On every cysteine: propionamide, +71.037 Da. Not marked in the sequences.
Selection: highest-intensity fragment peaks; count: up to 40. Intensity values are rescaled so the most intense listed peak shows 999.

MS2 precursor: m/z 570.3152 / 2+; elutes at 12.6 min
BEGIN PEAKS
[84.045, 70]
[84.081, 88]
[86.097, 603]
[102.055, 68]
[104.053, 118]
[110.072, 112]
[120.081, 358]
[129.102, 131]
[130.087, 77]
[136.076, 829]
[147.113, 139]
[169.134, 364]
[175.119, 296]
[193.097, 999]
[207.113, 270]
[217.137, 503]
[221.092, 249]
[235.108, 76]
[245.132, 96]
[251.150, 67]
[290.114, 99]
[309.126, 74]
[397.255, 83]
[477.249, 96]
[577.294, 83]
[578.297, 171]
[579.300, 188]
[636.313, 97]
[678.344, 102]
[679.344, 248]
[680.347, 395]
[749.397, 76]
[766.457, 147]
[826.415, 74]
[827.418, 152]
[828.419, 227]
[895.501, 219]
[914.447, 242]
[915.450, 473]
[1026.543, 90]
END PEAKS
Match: IMEGAQLHIK - 0.90
Mods: none | Formula: C50H86N14O14S | Calculated monoisotopic mass: 1138.6169 Da | Mass error: -0.9 ppm | Share of listed intensity explained: 29% | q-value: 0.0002 | Protein match: Platelet endothelial cell adhesion molecule (PECAM1, P16284) | Position in protein: 246-255 | Measured neutral mass: 1138.616 Da | Termini: one end was not made by the enzyme | Order not fixed by the main ion series: G4-L7, H8-I9
Identified fragments: {"84.045": "E-H2O immonium", "84.081": "K-NH3 immonium", "86.097": "L/I immonium", "102.055": "E immonium", "104.053": "M immonium", "110.072": "H immonium", "129.102": "y1-H2O", "130.087": "y1-NH3", "147.113": "y1", "217.137": "a2", "245.132": "b2", "397.255": "y3", "766.457": "y7", "895.501": "y8", "1026.543": "y9"}

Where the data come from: The sample was obtained from Homo sapiens. Conditions of this sample: material: cerebral thrombus; clinical group: acute ischemic stroke with large vessel occlusion; treatment: mechanical thrombectomy; extract: gel portion 130-40 kDa, in-gel tryptic digest. Digestion of the proteins employed trypsin. Note that the data were acquired on Q Exactive with HCD fragmentation.